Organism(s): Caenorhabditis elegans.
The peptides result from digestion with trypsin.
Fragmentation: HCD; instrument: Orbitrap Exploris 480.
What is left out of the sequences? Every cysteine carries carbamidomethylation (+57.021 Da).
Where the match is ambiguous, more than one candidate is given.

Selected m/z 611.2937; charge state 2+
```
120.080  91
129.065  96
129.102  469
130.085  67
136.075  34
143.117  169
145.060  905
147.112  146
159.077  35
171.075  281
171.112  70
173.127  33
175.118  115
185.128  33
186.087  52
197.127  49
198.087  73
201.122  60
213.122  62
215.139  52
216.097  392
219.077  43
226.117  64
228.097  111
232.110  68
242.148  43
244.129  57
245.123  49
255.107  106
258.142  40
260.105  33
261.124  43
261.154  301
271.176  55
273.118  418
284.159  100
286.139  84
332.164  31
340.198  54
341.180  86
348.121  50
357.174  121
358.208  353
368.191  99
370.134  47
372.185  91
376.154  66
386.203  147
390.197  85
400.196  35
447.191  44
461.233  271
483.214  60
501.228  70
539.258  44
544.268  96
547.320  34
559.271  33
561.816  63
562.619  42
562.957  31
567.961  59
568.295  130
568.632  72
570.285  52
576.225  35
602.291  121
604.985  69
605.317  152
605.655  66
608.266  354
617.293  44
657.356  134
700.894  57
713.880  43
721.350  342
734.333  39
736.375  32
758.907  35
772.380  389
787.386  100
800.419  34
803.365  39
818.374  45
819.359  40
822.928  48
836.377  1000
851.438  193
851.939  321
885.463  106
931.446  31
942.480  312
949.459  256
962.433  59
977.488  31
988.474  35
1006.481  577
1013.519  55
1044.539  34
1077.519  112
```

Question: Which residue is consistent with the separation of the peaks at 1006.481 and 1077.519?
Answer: The spacing of 71.038 matches alanine (A), whose residue mass is 71.037.

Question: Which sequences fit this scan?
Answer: {"SGAGLDLM(ox)AENK": "99%"}

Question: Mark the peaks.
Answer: 836.377 = y7, 145.060 = b2, 1006.481 = y9, 129.102 = y1-18, 273.118 = b4, 216.097 = b3, 772.380 = y7-64, 608.266 = y5, 358.208 = a5, 721.350 = y6, 942.480 = y9-64, 261.154 = y2, 461.233 = y4, 949.459 = y8, 143.117 = int. GL-28, 386.203 = b5, 147.112 = y1, 657.356 = y6-64, 357.174 = int. AGLD, 1077.519 = y10, 255.107 = b4-18, 885.463 = y8-64, 368.191 = b5-18, 129.065 = int. GA, 544.268 = y5-64, 372.185 = y3-18, 390.197 = y3, 286.139 = int. GLD, 198.087 = b3-18, 171.112 = int. GL, 501.228 = b6, 130.085 = y1-17, 376.154 = int. DLM(ox), 483.214 = b6-18, 244.129 = y2-17, 1013.519 = y10-64, 186.087 = int. GAG, 348.121 = int. M(ox)AE, 245.123 = a4, 818.374 = y7-18, 447.191 = int. DLM(ox)A, 539.258 = y10^2, 219.077 = int. M(ox)A, 261.124 = int. LM(ox), 242.148 = int. AGL, 988.474 = y9-18, 931.446 = y8-18, 332.164 = int. LM(ox)A

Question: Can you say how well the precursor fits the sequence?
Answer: The mass error is +1.8 ppm, as the calculated m/z is 611.2926.

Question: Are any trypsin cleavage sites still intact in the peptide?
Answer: Missed sites: 0.

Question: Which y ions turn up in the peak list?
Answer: y1, y2, y3, y4, y5, y6, y7, y8, y9 and y10.

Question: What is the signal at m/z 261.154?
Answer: At m/z 261.154 the ion is y2, which denotes the last 2 residues (NK), charge 1+.